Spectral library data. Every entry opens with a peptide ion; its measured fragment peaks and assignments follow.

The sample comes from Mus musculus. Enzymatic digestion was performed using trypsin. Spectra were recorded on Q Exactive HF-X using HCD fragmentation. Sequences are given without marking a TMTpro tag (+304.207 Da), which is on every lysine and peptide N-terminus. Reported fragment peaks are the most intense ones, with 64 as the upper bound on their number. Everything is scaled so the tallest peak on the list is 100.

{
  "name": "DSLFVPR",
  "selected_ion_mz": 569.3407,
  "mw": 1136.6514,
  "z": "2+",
  "peakList": [[982.547,100],[718.431,94,"y6"],[980.541,92],[979.545,63],[767.434,43,"b4"],[255.147,38,"y2-NH3"],[272.174,38,"y2"],[620.364,34,"b3"],[120.082,32,"Imm-F"],[302.642,25],[175.121,23,"y1"],[451.324,21],[305.217,19,"cleaved tag"],[230.173,15],[962.513,15],[908.505,15],[110.073,14],[323.229,13],[420.245,12,"b1"],[136.077,12],[112.088,12,"Imm-R-NH3"],[964.521,11],[140.083,10],[507.278,9,"b2"],[348.195,9,"internal SLF"],[979.659,9],[538.128,8],[866.499,8,"b5"],[739.435,8,"a4"],[838.505,8,"a5"],[201.125,7],[592.370,7,"a3"],[265.121,7],[440.723,7],[371.245,6,"y3"],[740.636,6],[280.576,6],[158.094,6,"y1-NH3"],[533.305,6],[979.450,6],[150.423,6],[170.768,6],[792.914,6],[468.278,6],[116.072,6],[566.234,6],[516.725,6],[199.655,6],[212.142,6],[168.581,6],[350.146,6],[631.400,6,"y5"],[206.065,6],[168.103,6],[1108.943,6],[444.412,6],[454.898,5],[185.073,5],[165.686,5]]
}
Certainty: almost certain, 98%

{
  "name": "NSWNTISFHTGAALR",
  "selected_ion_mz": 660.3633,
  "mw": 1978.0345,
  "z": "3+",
  "peakList": [[120.082,100,"Imm-F"],[765.371,91],[637.311,62],[644.338,55],[110.073,52,"Imm-H"],[451.324,46],[626.354,38],[230.173,38],[399.711,36],[452.288,35],[507.278,33],[305.217,30,"cleaved tag"],[538.357,30],[175.121,26,"y1"],[136.077,24],[628.325,23],[708.348,23],[912.436,23],[490.765,22],[322.673,21],[442.255,20],[695.375,19],[468.282,19],[959.515,18,"y9"],[155.083,18],[539.320,18],[1049.507,17],[580.291,17],[616.342,16],[867.521,15],[747.405,15],[608.342,14],[1067.513,13],[419.261,13,"b1"],[521.309,13],[499.769,13],[866.440,12],[651.443,12],[337.190,12],[766.461,12],[281.091,12],[1097.517,12],[588.352,11,"y6"],[379.212,11],[999.466,11],[159.093,10,"Imm-W"],[809.418,10],[980.489,10],[614.389,10],[506.296,10,"b2"],[207.115,10],[752.398,10],[319.177,10],[158.094,10,"y1-NH3"],[440.288,9],[115.052,9],[205.100,9],[923.462,9],[860.486,8],[725.417,8,"y7"],[245.132,8],[418.303,8],[201.125,8],[523.266,8]]
}
Certainty: highly likely, 90%

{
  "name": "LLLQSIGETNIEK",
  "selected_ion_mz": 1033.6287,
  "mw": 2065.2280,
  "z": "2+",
  "peakList": [[418.299,100,"b1"],[531.384,96,"b2"],[451.322,82,"y1"],[110.072,70],[644.467,59,"b3"],[772.526,54,"b4"],[211.639,53],[305.215,47,"cleaved tag"],[211.647,45],[580.363,35,"y2"],[442.275,33],[302.665,29],[390.305,27,"a1"],[1906.103,27],[233.181,26],[908.540,25,"y5"],[1094.601,25,"y7"],[323.225,24],[859.561,24,"b5"],[120.081,24],[1911.119,22],[232.177,20],[136.076,18],[1778.734,18],[1423.774,18],[175.119,18],[1025.616,17],[183.150,17],[230.171,17],[668.444,16],[388.288,16],[161.199,16],[797.397,15],[1910.113,15],[1699.793,15],[302.654,15],[841.546,14,"b5-H2O"],[233.129,14],[562.352,14,"y2-H2O"],[1225.994,14],[149.751,14],[138.055,13],[114.653,13],[513.259,13],[337.478,13],[314.422,13],[118.822,13],[191.091,13],[383.194,13],[122.532,13],[512.570,13],[404.283,13],[528.325,12],[270.153,12],[613.635,12],[335.546,12],[185.785,11],[194.225,11]]
}
Certainty: almost certain, 99%

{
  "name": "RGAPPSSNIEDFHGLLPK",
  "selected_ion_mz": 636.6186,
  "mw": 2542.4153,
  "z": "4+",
  "peakList": [[714.880,100,"b11^2"],[110.072,90,"Imm-H"],[548.382,74,"y2"],[788.415,45,"b12^2"],[590.640,39,"b14^3"],[904.351,30],[232.142,24],[536.303,24,"b8^2"],[120.082,21,"Imm-F"],[687.382,20],[658.283,19],[451.328,18,"y1"],[587.245,16],[802.409,15],[975.389,14],[571.632,13,"b13^3"],[1267.612,11],[460.254,10],[661.466,10,"y3"],[774.417,10],[562.301,10],[195.089,9,"internal HG"],[559.323,9],[592.845,9,"b9^2"],[657.367,9,"b10^2"],[714.379,9],[387.239,8],[247.076,7],[305.222,7],[285.136,7,"internal FH"],[1110.668,6],[442.276,6],[789.325,6],[274.695,6,"y2^2"],[831.572,6,"y5"],[619.003,6],[233.189,6],[933.450,6],[547.379,6],[342.158,6,"internal FHG"],[572.357,5,"b3-NH3"],[581.308,5],[885.457,5,"b14^2"],[347.169,4],[323.234,4],[175.120,4],[804.885,4],[388.296,4],[706.368,4,"b11-NH3^2"],[1428.751,4,"b11"],[1071.598,3,"b8"],[1414.678,3],[578.848,3],[630.360,3],[584.636,3],[257.141,3,"internal FH-CO"],[136.077,3],[787.915,3],[308.173,3,"internal HGL"],[590.305,3],[556.297,3],[840.378,3],[761.329,3],[555.362,3]]
}
Certainty: almost certain, 99%